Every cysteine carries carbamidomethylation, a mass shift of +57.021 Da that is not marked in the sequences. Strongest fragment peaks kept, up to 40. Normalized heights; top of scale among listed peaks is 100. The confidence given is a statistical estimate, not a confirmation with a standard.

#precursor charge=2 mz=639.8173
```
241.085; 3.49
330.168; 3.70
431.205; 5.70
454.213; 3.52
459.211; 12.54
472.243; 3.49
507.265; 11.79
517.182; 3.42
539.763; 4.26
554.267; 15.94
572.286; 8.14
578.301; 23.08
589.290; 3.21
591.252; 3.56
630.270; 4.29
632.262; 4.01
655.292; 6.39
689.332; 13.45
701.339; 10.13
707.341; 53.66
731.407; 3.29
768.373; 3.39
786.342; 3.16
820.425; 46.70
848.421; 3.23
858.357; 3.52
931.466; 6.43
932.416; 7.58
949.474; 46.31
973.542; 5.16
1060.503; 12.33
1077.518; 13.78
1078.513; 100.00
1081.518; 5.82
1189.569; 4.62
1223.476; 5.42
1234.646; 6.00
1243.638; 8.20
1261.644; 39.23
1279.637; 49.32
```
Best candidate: TVEEIEATMQK
Probability: 0.99
Mods: none
Formula: C53H91N13O21S
Monoisotopic mass: 1277.6173 Da
Cleavages seen: 7 of 10
Order not fixed by the main ion series: T8-K11
Fragment assignments: b_3+ = 330.17; b_4+ = 459.21; y_4+ = 507.27; y_9++ = 539.76; b_5+ = 572.29; y_5+ = 578.30; y_10++ = 589.29; y_6-H2O+ = 689.33; b_6+ = 701.34; y_6+ = 707.34; y_7+ = 820.43; y_8-H2O+ = 931.47; y_8+ = 949.47; y_9-H2O+ = 1060.50; y_9+ = 1078.51

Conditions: Source organism: Phytophthora nicotianae. The sample: material: zoospore flagella membrane fraction; time: zoospore stage; medium: V8 liquid medium, then 2% water agar for 7 days, zoospores released in water; extract: membrane-enriched (Mem-PER), SDS-PAGE gel band in-gel tryptic digest. Protein cleavage by trypsin. Instrument | timsTOF Pro.